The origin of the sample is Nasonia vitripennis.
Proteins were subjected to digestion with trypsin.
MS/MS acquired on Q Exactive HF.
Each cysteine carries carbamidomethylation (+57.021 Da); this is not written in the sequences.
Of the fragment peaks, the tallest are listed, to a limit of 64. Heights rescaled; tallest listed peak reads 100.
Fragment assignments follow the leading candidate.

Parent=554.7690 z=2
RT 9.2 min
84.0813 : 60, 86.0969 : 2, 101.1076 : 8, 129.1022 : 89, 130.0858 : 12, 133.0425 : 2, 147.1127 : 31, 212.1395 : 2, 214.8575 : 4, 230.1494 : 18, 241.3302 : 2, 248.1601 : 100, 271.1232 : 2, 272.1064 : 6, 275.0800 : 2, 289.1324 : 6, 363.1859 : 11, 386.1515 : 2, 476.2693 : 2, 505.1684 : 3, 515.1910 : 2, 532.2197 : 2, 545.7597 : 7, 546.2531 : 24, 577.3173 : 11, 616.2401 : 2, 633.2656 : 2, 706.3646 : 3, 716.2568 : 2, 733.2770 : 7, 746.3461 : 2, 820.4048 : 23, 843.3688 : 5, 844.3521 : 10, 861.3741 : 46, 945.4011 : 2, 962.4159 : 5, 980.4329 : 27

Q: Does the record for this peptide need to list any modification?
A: Nope.

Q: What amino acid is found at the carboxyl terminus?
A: Lysine, K.

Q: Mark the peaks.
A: y2 at 248.1601, y1-18 at 129.1022, imm(K-17) at 84.0813, b7 at 861.3741, y1 at 147.1127, y8 at 980.4329, p-17(2+) at 546.2531, y7 at 820.4048, y2-18 at 230.1494, y1-17 at 130.0858, y3 at 363.1859, y5 at 577.3173, b7-17 at 844.3521, a1 at 101.1076, p-18(2+) at 545.7597, b2-17 at 272.1064, b2 at 289.1324, b7-18 at 843.3688, b8 at 962.4159, internal CNET at 505.1684, y6 at 706.3646, b2-18 at 271.1232, imm(C(cam)) at 133.0425, b6 at 746.3461, y4 at 476.2693, b4 at 532.2197, b5-17 at 616.2401, imm(L/I) at 86.0969, b8-17 at 945.4011, b3-17 at 386.1515, b4-17 at 515.1910, internal CN at 275.0800, b5 at 633.2656

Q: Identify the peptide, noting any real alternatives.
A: KCNETLDTK
Certainty: almost certain

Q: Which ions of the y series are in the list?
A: y1, y2, y3, y4, y5, y6, y7 and y8.

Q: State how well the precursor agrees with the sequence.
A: Compared with the calculated m/z (554.7688), the error amounts to +0.4 ppm.

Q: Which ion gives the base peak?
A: m/z 248.1601 represents y2, namely the last 2 residues (TK), charge 1+.